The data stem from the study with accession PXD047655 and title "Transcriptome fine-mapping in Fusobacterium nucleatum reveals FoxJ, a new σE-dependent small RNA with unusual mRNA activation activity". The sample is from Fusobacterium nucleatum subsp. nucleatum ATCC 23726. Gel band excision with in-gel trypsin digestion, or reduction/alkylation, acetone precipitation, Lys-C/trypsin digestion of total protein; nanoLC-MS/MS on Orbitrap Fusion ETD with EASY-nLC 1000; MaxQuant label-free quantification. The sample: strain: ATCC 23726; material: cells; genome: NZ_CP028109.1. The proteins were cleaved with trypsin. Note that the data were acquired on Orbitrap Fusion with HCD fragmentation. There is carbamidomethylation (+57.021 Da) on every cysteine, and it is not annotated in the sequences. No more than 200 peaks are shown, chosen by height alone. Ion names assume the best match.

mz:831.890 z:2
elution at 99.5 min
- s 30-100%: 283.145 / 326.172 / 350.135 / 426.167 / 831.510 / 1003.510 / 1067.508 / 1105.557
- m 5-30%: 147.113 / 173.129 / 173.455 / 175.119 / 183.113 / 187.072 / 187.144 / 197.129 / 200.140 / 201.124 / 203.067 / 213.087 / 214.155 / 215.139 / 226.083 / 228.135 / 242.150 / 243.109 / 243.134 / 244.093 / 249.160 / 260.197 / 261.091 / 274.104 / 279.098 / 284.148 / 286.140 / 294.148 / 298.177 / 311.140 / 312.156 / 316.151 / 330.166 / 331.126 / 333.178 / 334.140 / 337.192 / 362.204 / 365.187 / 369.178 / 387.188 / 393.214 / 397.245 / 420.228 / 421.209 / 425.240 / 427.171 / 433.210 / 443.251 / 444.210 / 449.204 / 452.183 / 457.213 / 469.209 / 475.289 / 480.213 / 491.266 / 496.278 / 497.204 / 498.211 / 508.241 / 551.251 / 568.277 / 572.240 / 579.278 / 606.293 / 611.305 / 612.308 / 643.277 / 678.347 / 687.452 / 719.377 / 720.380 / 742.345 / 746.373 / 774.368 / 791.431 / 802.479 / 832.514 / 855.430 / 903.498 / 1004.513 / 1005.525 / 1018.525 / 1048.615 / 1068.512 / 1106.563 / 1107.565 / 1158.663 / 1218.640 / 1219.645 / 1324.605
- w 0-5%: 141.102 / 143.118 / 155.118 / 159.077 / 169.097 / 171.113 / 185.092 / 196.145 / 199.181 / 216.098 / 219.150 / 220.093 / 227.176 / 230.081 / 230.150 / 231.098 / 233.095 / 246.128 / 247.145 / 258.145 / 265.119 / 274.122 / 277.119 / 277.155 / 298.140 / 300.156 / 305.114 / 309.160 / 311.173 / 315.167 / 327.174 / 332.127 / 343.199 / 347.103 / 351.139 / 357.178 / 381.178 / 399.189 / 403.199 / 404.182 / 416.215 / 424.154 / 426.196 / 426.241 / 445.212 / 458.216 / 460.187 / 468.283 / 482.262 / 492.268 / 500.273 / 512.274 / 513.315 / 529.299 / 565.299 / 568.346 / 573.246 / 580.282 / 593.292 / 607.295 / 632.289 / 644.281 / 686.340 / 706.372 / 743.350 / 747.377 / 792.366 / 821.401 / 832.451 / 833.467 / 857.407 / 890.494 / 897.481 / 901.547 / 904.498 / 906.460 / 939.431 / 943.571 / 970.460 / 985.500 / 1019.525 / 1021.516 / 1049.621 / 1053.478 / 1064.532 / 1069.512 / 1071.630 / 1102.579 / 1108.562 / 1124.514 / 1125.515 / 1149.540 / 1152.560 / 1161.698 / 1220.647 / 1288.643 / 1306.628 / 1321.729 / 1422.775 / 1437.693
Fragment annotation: 147.113 -> y1+, 294.148 -> y2+, 457.213 -> y3+, 572.240 -> y4+, 643.277 -> y5+, 742.345 -> y6+, 855.430 -> y7+, 970.460 -> y8+, 1067.508 -> y9+, 311.140 -> b2+, 426.167 -> b3+, 497.204 -> b4+, 230.150 -> y2-CH4SO+, 277.119 -> y2-NH3+, 393.214 -> y3-CH4SO+, 508.241 -> y4-CH4SO+, 579.278 -> y5-CH4SO+, 678.347 -> y6-CH4SO+, 791.431 -> y7-CH4SO+, 906.460 -> y8-CH4SO+, 1003.510 -> y9-CH4SO+, 1102.579 -> y10-CH4SO+, 1288.643 -> y12-CH4SO+, 283.145 -> a2+, 469.209 -> a4+, 286.140 -> internal DAV, 312.156 -> internal VPD, 326.172 -> internal PDI, 350.135 -> internal YDA, 425.240 -> internal VPDI, 449.204 -> internal YDAV, 496.278 -> internal PDIVA, 611.305 -> internal PDIVAD, 284.148 -> a2+ 13C, 327.174 -> internal PDI 13C, 351.139 -> internal YDA 13C, 426.241 -> internal VPDI 13C, 427.171 -> b3+ 13C, 458.216 -> y3+ 13C, 498.211 -> b4+ 13C, 573.246 -> y4+ 13C, 580.282 -> y5-CH4SO+ 13C, 612.308 -> internal PDIVAD 13C, 644.281 -> y5+ 13C, 743.350 -> y6+ 13C, 1004.513 -> y9-CH4SO+ 13C, 1005.525 -> y9-CH4SO+ 13C2, 1068.512 -> y9+ 13C, 1069.512 -> y9+ 13C2
Putative IDs:
1) FYDAVPDIVADYM[+15.9949]K, probability 0.99
Modified residues: oxidation on M13
Chemical formula: C77H111N15O24S
Looks chimeric with: ISDQISDAILDACLK/2 at m/z 831.42, with 201.124 -> b2+, 260.197 -> y2+, 316.151 -> b3+, 420.228 -> y3+, 444.210 -> b4+, 491.266 -> y4+, 606.293 -> y5+, 719.377 -> y6+, 903.498 -> y8+, 1018.525 -> y9+, 1105.557 -> y10+, 1218.640 -> y11+